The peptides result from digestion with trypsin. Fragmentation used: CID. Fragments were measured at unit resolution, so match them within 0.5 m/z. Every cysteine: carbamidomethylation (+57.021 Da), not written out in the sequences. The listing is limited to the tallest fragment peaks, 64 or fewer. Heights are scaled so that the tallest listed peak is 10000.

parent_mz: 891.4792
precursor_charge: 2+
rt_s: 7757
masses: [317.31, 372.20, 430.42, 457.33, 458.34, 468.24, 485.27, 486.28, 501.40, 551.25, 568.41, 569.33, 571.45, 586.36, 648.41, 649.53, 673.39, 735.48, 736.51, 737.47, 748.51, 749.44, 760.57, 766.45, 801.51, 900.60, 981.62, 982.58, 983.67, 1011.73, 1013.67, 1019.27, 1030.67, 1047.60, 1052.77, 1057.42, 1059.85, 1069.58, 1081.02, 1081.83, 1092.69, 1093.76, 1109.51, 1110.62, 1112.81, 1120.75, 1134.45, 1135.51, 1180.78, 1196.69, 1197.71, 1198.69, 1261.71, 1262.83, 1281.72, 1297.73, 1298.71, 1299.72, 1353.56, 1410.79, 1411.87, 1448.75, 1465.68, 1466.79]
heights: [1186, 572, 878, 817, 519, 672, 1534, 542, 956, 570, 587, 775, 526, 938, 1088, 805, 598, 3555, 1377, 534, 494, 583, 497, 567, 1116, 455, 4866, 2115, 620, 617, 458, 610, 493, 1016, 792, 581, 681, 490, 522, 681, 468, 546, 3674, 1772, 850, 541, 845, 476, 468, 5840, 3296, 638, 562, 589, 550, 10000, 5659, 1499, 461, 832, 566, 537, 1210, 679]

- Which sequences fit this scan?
  #1 AEGNITSQVFSFAIGIK	0.99

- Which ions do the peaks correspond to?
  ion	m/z
y3	317.31
y4	430.42
y5	501.40
y6	648.41
y7	735.48
y9	981.62
y10	1109.51
y11	1196.69
y12	1297.73
y13	1410.79
b4	372.20
b5	485.27
b6	586.36
b7	673.39
b8	801.51
b9	900.60
b10	1047.60
b11	1134.45
b12	1281.72
b14	1465.68
y10-NH3	1092.69
b5-NH3	468.24
b6-H2O	568.41
b6-NH3	569.33
b10-NH3	1030.67
b14-NH3	1448.75
a5	457.33
b5 M+1	486.28
y7 M+1	736.51
y9 M+1	982.58
y10 M+1	1110.62
b11 M+1	1135.51
y11 M+1	1197.71
y12 M+1	1298.71
y13 M+1	1411.87
b14 M+1	1466.79

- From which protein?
  Uncharacterized protein (B9G79_08320, A0A1Z3N805, Bdellovibrio bacteriovorus), residues 58 to 74.

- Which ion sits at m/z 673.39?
  The ion observed at m/z 673.39 is b7. It represents the first 7 residues (AEGNITS), charge 1+.